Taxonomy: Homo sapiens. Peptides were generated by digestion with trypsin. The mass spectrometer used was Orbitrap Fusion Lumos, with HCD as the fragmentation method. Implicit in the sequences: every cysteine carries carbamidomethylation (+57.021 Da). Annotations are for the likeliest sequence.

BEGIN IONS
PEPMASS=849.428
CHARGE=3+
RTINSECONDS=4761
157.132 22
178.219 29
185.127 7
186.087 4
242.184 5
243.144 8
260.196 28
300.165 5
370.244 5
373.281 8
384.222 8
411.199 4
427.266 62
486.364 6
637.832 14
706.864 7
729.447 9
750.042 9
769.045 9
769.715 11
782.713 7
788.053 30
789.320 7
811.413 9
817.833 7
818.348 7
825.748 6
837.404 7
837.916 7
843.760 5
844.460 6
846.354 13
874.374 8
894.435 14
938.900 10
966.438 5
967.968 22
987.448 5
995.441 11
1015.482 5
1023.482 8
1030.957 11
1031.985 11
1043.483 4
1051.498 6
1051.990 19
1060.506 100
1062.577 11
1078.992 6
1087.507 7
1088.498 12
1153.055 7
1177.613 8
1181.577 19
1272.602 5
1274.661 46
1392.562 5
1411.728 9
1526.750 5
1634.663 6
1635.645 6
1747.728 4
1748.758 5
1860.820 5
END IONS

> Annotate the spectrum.
260.196 → y2
373.281 → y3
486.364 → y4
729.447 → y6
1062.577 → y9
1177.613 → y10
1274.661 → y11
637.832 → y11^2
1411.728 → y12
1526.750 → y13
837.404 → y14^2
894.435 → y15^2
967.968 → y16^2
1031.985 → y17^2
1060.506 → y18^2
1181.577 → y19^2
788.053 → y19^3
825.748 → y20^3
185.127 → b2
427.266 → b3
1272.602 → b10
966.438 → b16^2
1030.957 → b17^2
1087.507 → b18^2
242.184 → y2-18
1023.482 → y17-17^2
1051.498 → y18-18^2
1051.990 → y18-17^2
1078.992 → b18-17^2
157.132 → a2
843.760 → p-17^3
186.087 → int GQ
300.165 → int K[GG]G

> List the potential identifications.
ALK[GG]GQFNFDHPDAFDNELILK [very strong]